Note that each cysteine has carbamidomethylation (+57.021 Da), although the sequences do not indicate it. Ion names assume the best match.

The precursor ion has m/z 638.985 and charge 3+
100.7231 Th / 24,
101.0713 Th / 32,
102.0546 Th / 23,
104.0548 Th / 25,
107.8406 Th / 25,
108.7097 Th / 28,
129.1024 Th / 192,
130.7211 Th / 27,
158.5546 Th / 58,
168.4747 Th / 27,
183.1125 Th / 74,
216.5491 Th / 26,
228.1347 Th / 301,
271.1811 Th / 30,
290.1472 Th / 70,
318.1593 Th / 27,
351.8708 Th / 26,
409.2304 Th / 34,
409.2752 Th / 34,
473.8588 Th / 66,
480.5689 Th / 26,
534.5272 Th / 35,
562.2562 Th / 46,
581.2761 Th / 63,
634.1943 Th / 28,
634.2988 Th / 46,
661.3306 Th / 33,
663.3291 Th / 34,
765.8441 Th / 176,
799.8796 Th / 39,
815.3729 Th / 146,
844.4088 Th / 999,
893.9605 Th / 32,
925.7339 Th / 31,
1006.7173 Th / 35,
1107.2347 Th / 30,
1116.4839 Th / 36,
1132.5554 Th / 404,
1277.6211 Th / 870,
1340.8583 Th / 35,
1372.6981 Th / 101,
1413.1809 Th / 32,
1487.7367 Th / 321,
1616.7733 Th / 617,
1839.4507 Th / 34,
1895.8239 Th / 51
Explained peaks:
- 1372.70: y12+
- 1487.74: y13+ +D
- 1616.77: y14+ +E
- 844.41: y15++ +A
- 228.13: b3+ +GAV
- 129.10: y1-H2O+
- 799.88: y14-H2O++
- 101.07: a2+
- 102.05: imm(E)
Assignment: GAVAEDGDELRTEPEAKK [90%]
Calculated mass: 1913.9330 Da; Protein match: DNA repair nuclease/redox regulator APEX1 (APEX1, P27695); Protein's organism: Homo sapiens; Neutral mass: 1913.933 Da; Order not shown by the fragments: G1-V3, G7-K18

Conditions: The biological source of the sample is Homo sapiens. Sample conditions: strain: HCT116; material: cells; treatment: DSP crosslinking; extract: immunoprecipitation, on-bead tryptic digest. Digestion was done with trypsin. Tandem mass spectra were obtained on Q Exactive Plus. Where isotope peaks gave a fragment's charge, it was converted to its singly charged m/z.